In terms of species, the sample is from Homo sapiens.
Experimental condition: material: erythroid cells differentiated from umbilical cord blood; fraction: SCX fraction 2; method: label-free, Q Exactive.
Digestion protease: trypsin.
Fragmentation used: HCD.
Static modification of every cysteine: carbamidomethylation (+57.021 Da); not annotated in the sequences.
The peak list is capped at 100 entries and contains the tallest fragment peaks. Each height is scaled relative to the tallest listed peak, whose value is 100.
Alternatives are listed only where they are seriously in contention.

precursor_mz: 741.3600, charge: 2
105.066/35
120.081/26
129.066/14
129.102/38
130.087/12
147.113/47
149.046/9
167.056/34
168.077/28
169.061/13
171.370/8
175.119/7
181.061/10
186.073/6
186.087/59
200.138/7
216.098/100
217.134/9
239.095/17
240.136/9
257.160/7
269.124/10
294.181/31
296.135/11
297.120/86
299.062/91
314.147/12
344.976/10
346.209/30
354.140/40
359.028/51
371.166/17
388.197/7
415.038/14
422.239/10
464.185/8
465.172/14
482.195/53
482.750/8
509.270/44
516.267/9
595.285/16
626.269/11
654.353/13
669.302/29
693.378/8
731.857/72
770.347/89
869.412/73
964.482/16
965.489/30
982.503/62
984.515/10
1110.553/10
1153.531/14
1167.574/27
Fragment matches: {"imm(F)": 120.081, "internal GA": 129.066, "y1-H2O": 129.102, "y1-NH3": 130.087, "y1": 147.113, "b2-H2O": 168.077, "b2-NH3": 169.061, "b2": 186.087, "internal SGA": 216.098, "y2": 294.181, "b3-H2O": 296.135, "b3-NH3": 297.120, "b3": 314.147, "b4-NH3": 354.140, "b4": 371.166, "y4": 422.239, "b5-NH3": 482.195, "y9-H2O^2+": 482.750, "y5": 509.270, "b6-NH3": 595.285, "y6": 669.302, "prec-H2O^2+": 731.857, "y7": 770.347, "y8": 869.412, "y9-H2O": 964.482, "y9-H2O 13C": 965.489, "y9": 982.503, "y10": 1110.553, "y11": 1167.574}
Candidate: QGQGQLVTCSGAFK at M+1 (confidence 0.90)
PTMs: only the fixed ones | Elemental formula: C62H101N19O21S | Monoisotopic mass: 1479.7140 Da | Matched intensity: 70% | Bonds covered: 11 of 13 | From protein: DNA damage-binding protein 1 (DDB1, Q16531) | Measured neutral mass: 1480.705 Da (M+1 peak) | Order not shown by the fragments: Q1-G2, G11-A12